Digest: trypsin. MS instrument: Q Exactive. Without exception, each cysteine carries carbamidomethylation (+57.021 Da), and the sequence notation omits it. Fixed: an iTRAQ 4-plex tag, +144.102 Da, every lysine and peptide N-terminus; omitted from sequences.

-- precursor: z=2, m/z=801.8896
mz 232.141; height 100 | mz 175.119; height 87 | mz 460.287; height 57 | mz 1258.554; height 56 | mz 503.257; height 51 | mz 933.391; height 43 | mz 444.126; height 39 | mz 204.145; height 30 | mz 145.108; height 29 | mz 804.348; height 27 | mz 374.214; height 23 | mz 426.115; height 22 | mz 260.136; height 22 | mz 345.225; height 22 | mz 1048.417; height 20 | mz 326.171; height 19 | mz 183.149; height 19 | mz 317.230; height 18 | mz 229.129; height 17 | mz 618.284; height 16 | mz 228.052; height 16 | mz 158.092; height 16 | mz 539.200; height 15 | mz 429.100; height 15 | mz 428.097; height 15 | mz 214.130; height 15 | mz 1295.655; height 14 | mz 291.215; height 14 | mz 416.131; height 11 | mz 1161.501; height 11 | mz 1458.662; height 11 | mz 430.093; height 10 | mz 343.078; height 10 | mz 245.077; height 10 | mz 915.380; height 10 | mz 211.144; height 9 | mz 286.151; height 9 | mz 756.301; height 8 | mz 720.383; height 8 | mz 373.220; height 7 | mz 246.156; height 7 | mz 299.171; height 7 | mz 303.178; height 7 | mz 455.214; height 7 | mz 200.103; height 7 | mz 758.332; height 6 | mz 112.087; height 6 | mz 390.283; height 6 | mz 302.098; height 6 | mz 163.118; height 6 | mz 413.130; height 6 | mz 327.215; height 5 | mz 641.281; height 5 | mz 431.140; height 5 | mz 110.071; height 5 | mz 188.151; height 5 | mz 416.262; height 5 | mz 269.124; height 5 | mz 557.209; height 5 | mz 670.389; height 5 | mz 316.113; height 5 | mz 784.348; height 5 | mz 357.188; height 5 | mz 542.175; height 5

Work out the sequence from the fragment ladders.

At charge 2+, a precursor m/z of 801.8896 gives a neutral mass of 1601.765 Da.

The y ions, taken from the C-terminus, build up from water plus a proton (19.018):
y1 175.119: +156.101 = R
y2 303.178: +128.059 = Q
y3 374.214: +71.036 = A
y4 503.257: +129.043 = E
y5 618.284: +115.027 = D
y? 804.348: +186.064 = a gap that fits W, or A + D, or E + G (order open)
y? 933.391: +129.043 = E
y? 1048.417: +115.026 = D
y? 1161.501: +113.084 = L/I
y? 1258.554: +97.053 = P
Spacing between the final y ion and MH+: 344.22 = a gap that fits L/I + S, or T + V, after taking off the terminal +144.10 (order open)

b series, read from the N-terminus, starting from a proton (1.007):
b1 232.141: +231.134 = S with the terminal +144.10
b2 345.225: +113.084 = L/I
b? 670.389: +325.164 = an unresolved gap

That gives SLPLDE[186.064 Da]DEAQR; these steps do not settle the rest. Leu and Ile weigh the same, so both are written L.

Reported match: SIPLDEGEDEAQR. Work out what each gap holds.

- GE: calculated 186.064, observed 186.064
Calculated mass 1601.765 Da; observed 1601.765 Da.

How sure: confident, 99%
Interpreted peaks:
175.119 → y1
303.178 → y2
374.214 → y3
503.257 → y4
618.284 → y5
804.348 → y7
933.391 → y8
1048.417 → y9
1161.501 → y10
1258.554 → y11
232.141 → b1
345.225 → b2
670.389 → b5
158.092 → y1-NH3
286.151 → y2-NH3
357.188 → y3-NH3
915.380 → y8-H2O
327.215 → b2-H2O
204.145 → a1
317.230 → a2
183.149 → internal IP-CO
200.103 → internal AQ
211.144 → internal IP
245.077 → internal DE
302.098 → internal DEG
316.113 → internal EGE
326.171 → internal PLD
431.140 → internal DEGE
455.214 → internal PLDE
641.281 → internal PLDEGE
112.087 → imm(R-NH3)
145.108 → cleaved tag